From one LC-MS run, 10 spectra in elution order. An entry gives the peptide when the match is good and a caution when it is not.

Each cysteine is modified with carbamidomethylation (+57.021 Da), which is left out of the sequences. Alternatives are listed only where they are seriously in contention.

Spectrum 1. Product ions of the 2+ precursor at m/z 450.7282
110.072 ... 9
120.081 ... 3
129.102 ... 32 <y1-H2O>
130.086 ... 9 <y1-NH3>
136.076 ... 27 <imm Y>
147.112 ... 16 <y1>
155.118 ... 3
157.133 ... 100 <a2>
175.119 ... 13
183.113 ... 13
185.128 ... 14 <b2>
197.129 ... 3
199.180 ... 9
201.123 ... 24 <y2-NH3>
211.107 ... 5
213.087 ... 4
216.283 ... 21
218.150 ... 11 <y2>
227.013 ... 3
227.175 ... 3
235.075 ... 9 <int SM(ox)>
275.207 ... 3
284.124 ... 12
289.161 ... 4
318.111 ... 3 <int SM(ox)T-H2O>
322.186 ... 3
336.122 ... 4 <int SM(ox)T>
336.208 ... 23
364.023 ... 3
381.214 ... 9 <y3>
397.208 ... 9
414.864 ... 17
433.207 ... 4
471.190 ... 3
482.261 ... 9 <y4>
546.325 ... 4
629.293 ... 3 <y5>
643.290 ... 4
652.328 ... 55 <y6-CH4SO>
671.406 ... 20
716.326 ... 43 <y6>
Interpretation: AISM(ox)TYAK (very strong, 99%)
Calculated monoisotopic mass: 899.4423 Da
Mass error: -0.5 ppm
Share of listed intensity explained: 65%
Bonds covered: 6 of 7

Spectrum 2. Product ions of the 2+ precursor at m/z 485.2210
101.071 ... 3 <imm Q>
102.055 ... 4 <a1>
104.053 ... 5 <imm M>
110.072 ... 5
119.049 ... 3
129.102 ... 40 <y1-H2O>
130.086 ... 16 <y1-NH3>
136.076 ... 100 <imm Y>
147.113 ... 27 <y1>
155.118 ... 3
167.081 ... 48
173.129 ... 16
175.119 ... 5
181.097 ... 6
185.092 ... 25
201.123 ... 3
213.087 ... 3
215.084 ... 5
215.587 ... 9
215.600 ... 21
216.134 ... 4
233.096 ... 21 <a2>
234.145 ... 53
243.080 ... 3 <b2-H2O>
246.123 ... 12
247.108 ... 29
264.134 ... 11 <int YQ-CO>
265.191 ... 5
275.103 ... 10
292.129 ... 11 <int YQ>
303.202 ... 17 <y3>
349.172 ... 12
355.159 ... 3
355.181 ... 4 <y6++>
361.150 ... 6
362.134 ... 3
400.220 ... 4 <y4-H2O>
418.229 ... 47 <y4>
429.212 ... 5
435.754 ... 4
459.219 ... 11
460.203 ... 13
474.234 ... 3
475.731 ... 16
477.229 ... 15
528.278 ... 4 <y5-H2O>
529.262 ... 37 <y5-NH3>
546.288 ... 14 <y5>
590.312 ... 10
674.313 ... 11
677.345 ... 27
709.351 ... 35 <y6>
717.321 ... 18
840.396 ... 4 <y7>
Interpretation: EMYQDGVK (very strong, 99%)
Calculated monoisotopic mass: 968.4273 Da
Mass error: +0.1 ppm
Share of listed intensity explained: 49%
Bonds covered: 6 of 7

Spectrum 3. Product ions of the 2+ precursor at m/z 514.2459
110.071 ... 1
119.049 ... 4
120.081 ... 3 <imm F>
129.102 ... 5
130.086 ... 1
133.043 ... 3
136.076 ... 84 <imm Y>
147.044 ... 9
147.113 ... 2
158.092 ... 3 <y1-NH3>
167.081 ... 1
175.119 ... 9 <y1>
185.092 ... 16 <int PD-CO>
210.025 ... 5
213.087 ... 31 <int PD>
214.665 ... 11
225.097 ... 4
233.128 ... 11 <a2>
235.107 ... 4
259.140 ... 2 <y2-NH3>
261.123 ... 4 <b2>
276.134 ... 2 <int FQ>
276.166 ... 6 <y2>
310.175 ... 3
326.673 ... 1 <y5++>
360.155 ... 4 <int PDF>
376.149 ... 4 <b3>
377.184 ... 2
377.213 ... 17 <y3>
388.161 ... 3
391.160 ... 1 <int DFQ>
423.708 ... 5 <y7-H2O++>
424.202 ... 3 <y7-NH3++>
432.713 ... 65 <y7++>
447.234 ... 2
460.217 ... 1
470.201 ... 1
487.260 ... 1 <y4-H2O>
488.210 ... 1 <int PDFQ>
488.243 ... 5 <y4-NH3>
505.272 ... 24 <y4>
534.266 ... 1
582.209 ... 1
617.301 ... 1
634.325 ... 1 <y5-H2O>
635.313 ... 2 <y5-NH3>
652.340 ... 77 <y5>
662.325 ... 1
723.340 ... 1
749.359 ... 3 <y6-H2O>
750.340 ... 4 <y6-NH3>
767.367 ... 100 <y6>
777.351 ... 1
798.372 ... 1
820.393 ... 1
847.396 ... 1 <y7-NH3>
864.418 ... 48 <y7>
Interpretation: YPDFQTTR (very strong, 99%)
Calculated monoisotopic mass: 1026.4771 Da
Mass error: +0.2 ppm
Share of listed intensity explained: 88%
Bonds covered: 7 of 7

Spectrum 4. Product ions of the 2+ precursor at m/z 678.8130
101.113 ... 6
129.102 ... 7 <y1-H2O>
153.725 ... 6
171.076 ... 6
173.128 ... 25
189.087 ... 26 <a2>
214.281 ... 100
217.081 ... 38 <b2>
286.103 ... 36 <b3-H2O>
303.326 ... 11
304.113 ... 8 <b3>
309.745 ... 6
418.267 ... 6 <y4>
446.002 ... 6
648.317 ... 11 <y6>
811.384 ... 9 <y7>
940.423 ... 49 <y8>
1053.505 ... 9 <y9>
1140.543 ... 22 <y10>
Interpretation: SESIEYDDSIAK (very strong, 99%)
Calculated monoisotopic mass: 1355.6093 Da
Mass error: +1.6 ppm
Share of listed intensity explained: 57%
Bonds covered: 6 of 11

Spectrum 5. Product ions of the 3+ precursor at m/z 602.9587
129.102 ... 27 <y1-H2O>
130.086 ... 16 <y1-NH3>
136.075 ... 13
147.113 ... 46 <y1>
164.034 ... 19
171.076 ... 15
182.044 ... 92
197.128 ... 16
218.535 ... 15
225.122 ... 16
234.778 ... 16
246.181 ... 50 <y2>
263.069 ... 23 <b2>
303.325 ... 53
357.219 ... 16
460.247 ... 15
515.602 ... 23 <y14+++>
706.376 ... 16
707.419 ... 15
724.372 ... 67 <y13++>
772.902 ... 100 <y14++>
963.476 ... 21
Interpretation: DM(ox)PPDTKDNTMLSVVK (strong, 90%)
Calculated monoisotopic mass: 1805.8539 Da
Mass error: +0.2 ppm
Share of listed intensity explained: 51%
Bonds covered: 4 of 15

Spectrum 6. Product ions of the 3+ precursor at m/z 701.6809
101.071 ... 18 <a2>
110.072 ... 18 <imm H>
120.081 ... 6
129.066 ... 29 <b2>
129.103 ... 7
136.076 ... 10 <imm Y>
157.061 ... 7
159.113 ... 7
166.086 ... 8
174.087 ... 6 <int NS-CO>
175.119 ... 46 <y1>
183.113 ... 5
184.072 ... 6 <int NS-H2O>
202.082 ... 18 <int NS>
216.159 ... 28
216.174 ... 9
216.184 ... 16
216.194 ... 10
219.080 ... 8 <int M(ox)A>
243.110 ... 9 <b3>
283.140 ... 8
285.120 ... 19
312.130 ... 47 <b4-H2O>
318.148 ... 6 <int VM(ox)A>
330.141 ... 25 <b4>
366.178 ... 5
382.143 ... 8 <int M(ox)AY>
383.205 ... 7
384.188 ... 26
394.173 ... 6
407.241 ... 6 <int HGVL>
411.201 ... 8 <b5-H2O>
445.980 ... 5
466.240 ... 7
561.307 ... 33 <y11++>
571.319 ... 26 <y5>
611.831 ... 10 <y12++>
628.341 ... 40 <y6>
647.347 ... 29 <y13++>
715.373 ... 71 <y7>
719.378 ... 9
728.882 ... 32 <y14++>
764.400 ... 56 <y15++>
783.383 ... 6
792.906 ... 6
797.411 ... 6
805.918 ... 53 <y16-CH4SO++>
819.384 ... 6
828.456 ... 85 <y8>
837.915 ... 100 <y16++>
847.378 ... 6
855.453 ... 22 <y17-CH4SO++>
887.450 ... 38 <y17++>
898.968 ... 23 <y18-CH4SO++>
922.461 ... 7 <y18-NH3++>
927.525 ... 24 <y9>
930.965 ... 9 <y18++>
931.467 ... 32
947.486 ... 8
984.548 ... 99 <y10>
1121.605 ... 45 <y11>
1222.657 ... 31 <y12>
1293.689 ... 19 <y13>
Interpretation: GANSVM(ox)AYATHGVLSGPALDR (very strong, 99%)
Calculated monoisotopic mass: 2102.0215 Da
Mass error: -0.3 ppm
Share of listed intensity explained: 81%
Bonds covered: 16 of 20

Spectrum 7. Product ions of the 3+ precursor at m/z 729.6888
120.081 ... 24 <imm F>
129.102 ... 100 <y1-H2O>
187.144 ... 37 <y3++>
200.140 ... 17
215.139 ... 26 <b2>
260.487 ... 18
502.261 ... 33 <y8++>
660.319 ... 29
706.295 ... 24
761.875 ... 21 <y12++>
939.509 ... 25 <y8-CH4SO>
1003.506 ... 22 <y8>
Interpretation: LTDATYKDFEPEM(ox)QEIIK (weak, 60%)

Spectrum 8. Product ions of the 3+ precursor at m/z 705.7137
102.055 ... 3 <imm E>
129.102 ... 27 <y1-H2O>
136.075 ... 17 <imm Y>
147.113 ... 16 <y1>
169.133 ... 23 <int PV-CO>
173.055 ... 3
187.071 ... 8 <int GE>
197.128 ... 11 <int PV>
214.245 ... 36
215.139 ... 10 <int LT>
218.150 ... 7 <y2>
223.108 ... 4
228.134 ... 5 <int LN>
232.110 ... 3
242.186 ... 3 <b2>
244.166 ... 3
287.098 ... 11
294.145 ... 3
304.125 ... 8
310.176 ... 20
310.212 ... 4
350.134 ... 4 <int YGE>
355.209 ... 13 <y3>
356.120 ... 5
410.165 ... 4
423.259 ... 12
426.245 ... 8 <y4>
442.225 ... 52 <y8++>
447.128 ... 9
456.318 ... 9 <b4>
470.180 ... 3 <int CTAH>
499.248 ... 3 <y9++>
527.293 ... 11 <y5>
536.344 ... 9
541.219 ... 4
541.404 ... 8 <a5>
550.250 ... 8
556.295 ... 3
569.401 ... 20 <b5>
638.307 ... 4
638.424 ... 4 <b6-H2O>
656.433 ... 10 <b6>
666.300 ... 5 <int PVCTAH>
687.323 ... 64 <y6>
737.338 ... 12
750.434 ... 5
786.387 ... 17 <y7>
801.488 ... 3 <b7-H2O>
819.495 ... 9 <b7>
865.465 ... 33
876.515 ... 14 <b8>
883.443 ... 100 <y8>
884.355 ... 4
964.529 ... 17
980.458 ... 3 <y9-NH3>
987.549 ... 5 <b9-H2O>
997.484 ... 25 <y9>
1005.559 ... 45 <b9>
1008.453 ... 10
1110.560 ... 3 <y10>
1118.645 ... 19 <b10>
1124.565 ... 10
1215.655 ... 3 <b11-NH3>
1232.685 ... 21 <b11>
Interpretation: KLTIISYGELNPVCTAHAK (very strong, 99%)
Calculated monoisotopic mass: 2114.1194 Da
Mass error: -0.1 ppm
Share of listed intensity explained: 72%
Bonds covered: 16 of 18

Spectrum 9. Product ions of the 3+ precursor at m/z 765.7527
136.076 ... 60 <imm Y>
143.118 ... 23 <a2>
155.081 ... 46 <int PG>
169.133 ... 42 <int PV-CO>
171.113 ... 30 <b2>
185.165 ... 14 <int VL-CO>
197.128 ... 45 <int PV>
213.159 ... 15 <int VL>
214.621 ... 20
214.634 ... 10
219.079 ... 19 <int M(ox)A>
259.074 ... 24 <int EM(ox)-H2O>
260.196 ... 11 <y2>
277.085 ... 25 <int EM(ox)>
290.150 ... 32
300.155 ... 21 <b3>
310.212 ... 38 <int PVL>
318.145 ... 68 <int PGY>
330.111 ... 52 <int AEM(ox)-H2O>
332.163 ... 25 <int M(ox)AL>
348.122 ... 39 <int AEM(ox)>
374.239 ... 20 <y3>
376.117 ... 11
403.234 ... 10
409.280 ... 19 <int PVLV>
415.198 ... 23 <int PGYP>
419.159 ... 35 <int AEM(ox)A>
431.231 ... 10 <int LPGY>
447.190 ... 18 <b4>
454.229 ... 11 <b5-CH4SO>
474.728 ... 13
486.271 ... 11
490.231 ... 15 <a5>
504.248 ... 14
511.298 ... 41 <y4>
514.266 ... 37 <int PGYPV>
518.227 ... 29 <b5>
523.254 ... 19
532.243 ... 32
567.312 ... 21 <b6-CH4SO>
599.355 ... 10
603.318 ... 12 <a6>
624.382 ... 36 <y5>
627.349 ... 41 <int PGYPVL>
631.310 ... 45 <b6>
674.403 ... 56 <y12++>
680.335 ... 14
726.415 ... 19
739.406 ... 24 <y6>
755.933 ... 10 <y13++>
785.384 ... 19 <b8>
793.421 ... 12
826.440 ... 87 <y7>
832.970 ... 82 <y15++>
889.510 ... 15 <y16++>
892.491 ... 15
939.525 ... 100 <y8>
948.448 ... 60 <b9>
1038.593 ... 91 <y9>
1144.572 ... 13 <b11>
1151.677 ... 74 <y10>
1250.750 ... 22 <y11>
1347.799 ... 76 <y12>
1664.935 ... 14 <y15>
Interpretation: VAEM(ox)ALPGYPVLVLSDIHNLK (very strong, 99%)
Calculated monoisotopic mass: 2294.2344 Da
Mass error: +0.8 ppm
Share of listed intensity explained: 88%
Bonds covered: 17 of 20

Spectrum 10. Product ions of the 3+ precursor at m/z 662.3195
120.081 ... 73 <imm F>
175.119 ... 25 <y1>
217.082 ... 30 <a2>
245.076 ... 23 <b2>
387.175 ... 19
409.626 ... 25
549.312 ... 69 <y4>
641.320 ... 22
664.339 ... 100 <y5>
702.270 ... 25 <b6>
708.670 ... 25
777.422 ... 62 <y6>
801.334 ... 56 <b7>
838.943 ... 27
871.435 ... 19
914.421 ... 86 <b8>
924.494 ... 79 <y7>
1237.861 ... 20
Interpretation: DEEGRDVLM(ox)FIDNIFR (very strong, 99%)
Calculated monoisotopic mass: 1983.9360 Da
Mass error: +0.3 ppm
Share of listed intensity explained: 80%
Bonds covered: 9 of 15

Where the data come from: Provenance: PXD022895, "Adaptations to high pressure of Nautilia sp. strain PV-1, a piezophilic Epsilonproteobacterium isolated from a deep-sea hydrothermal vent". The sample under study is from Nautilia sp. PV-1. Conditions of this sample: strain: PV-1; material: cells; genome: NZ_CP026530. Protein digestion was performed with trypsin. Mass spectrometer: Q Exactive HF.